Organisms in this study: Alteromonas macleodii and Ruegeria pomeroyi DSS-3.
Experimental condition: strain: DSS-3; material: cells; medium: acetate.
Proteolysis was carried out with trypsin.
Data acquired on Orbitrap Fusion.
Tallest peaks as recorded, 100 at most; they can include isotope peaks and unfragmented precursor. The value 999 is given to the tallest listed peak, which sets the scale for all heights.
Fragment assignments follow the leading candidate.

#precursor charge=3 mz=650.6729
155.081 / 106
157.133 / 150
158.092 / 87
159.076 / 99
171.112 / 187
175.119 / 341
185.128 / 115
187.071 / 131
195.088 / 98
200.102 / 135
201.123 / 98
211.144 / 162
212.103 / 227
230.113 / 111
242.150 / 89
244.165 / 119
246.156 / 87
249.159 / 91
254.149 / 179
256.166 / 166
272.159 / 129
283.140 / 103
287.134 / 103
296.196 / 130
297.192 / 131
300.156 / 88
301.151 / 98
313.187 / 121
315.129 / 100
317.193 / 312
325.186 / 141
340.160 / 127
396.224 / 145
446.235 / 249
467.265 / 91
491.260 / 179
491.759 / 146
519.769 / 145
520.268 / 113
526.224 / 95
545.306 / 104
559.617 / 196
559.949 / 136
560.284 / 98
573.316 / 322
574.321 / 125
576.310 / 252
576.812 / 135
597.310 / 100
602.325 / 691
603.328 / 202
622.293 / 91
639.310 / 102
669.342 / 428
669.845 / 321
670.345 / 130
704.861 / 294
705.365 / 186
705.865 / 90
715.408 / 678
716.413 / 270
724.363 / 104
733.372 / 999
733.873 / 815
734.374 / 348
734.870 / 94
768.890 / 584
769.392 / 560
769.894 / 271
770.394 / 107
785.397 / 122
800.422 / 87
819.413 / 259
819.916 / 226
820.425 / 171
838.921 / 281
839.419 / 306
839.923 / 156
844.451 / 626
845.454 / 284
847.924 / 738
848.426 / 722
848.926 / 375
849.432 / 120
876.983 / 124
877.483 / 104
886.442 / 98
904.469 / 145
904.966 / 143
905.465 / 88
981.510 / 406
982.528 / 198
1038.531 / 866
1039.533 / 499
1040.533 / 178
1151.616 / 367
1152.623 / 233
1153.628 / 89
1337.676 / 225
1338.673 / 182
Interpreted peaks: 175.119: y1+ +R | 246.156: y2+ +A | 317.193: y3+ +A | 446.235: y4+ +E | 545.306: y5+ +V | 602.325: y6+ +G | 715.408: y7+ +L | 844.451: y8+ +E | 981.510: y9+ +H | 491.260: y9++ | 1038.531: y10+ +G | 519.769: y10++ | 1151.616: y11+ +L | 576.310: y11++ | 1337.676: y13+ +GE | 669.342: y13++ | 704.861: y14++ +A | 733.372: y15++ +G | 768.890: y16++ +A | 819.413: y17++ +T | 847.924: y18++ +G | 904.469: y19++ +L | 256.166: b3+ +AAL | 313.187: b4+ +G | 158.092: y1-NH3+ | 724.363: y15-H2O++ | 838.921: y18-H2O++ | 396.224: b5-H2O+ | 467.265: b6-H2O+ | 157.133: internal-AL-CO | 159.076: internal-GT | 171.112: internal-LG | 185.128: internal-AL | 187.071: internal-GE | 195.088: internal-GH | 200.102: internal-AGA | 212.103: internal-GTA-H2O | 230.113: internal-GTA | 242.150: internal-ALG | 254.149: internal-LGT-H2O | 272.159: internal-LGT | 287.134: internal-GTAG | 300.156: internal-GEL | 301.151: internal-TAGA | 315.129: internal-GAGE | 491.759: y9++ isotope | 520.268: y10++ isotope | 576.812: y11++ isotope | 603.328: y6+ isotope | 669.845: y13++ isotope | 670.345: y13++ 2nd isotope | 705.365: y14++ isotope | 705.865: y14++ 2nd isotope | 716.413: y7+ isotope | 733.873: y15++ isotope | 734.374: y15++ 2nd isotope | 734.870: y15++ 3rd isotope | 769.392: y16++ isotope | 769.894: y16++ 2nd isotope | 770.394: y16++ 3rd isotope | 819.916: y17++ isotope | 820.425: y17++ 2nd isotope | 839.419: y18-H2O++ isotope | 839.923: y18-H2O++ 2nd isotope | 845.454: y8+ isotope | 848.426: y18++ isotope | 848.926: y18++ 2nd isotope | 849.432: y18++ 3rd isotope | 904.966: y19++ isotope | 905.465: y19++ 2nd isotope | 1039.533: y10+ isotope | 1040.533: y10+ 2nd isotope | 1152.623: y11+ isotope | 1153.628: y11+ 2nd isotope | 1338.673: y13+ isotope
Peptide matches: {"AALGTAGAGELGHELGVEAAR": "near certain"}
Modifications: none | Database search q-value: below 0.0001 | From protein: PolyA polymerase family protein (SPO0026, Q5LWH5) | Order not shown by the fragments: G9-E10